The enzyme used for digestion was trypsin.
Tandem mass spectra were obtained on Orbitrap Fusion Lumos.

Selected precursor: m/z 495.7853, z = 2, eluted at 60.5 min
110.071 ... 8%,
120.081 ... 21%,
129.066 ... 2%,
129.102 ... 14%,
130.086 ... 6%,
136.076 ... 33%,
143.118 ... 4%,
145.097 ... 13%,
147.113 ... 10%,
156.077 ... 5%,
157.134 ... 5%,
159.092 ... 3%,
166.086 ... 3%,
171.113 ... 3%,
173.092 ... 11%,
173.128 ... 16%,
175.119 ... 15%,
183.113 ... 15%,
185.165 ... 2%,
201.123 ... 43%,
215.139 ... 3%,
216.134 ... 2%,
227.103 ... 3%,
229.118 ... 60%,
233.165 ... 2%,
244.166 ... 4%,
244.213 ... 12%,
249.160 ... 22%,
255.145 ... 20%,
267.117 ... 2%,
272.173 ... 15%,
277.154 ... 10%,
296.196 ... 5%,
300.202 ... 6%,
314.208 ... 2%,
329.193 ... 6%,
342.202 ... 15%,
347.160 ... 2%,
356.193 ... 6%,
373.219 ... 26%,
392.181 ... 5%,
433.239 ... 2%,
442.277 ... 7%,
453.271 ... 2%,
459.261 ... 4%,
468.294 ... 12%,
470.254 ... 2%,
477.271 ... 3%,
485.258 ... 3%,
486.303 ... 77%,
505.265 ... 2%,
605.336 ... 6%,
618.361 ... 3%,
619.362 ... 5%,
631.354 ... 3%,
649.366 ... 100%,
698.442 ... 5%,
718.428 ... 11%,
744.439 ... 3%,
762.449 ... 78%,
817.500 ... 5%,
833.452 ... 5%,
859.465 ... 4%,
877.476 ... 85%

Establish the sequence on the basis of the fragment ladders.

Converting the precursor at m/z 495.7853 (2+) to neutral mass gives 989.556 Da.

The y series is read from the C-terminus and starts from water plus a proton (19.018):
y1 175.119: +156.101 = R
y2 272.173: +97.054 = P
y3 373.219: +101.046 = T
y4 486.303: +113.084 = L/I
y5 649.366: +163.063 = Y
y6 762.449: +113.083 = L/I
y7 877.476: +115.027 = D
Whole peptide (MH+) minus the last y ion: 113.09 = L/I

b series, read from the N-terminus, starting from a proton (1.007):
b2 229.118: +228.111 = perhaps D + L/I, or E + V, or M + P (order unknown)
b3 342.202: +113.084 = L/I
b4 505.265: +163.063 = Y

Matched to IDLYLTPR, 989.555 Da calc. The mass differences alone cannot distinguish L from I.

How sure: 99%
Assignments:
- 175.12: y1+ +R
- 272.17: y2+ +P
- 373.22: y3+ +T
- 486.30: y4+ +L
- 649.37: y5+ +Y
- 762.45: y6+ +L
- 877.48: y7+ +D
- 229.12: b2+ +ID
- 342.20: b3+ +L
- 505.27: b4+ +Y
- 255.15: y2-NH3+
- 356.19: y3-NH3+
- 468.29: y4-H2O+
- 631.35: y5-H2O+
- 744.44: y6-H2O+
- 859.47: y7-H2O+
- 201.12: a2+
- 314.21: a3+
- 477.27: a4+
- 215.14: internal LT
- 249.16: internal LY-CO
- 277.15: internal LY
- 392.18: internal DLY
- 136.08: Y immonium